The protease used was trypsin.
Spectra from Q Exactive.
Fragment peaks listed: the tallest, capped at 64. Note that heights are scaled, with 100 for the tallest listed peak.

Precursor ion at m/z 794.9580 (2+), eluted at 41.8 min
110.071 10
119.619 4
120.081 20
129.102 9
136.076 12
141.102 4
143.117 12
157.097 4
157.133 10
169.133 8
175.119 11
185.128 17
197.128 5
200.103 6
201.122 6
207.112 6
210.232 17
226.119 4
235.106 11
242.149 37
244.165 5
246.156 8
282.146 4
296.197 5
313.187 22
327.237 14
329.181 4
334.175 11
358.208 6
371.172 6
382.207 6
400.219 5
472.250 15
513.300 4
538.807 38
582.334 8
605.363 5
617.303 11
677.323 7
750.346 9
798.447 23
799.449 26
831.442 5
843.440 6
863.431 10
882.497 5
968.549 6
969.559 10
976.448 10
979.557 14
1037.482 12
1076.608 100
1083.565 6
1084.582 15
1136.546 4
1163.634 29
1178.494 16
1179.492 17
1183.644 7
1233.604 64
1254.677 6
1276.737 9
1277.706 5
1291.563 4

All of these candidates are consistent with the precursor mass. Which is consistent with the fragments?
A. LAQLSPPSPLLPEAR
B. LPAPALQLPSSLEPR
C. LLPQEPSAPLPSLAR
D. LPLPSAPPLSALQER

LAQLSPPSPLLPEAR, labeled A. The matched b and y ions number 12 for A, 1 for B, 2 for C and 1 for D.

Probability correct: 0.99
Peak annotations:
y1	175.119
y2	246.156
y4	472.250
y8	882.497
y9	979.557
y10	1076.608
y10++	538.807
y11	1163.634
y12	1276.737
b2	185.128
b3	313.187
b5	513.300
a2	157.133
int(SPP)	282.146
int(QLS)	329.181
int(AQLS)	400.219
int(PPSPLL)	605.363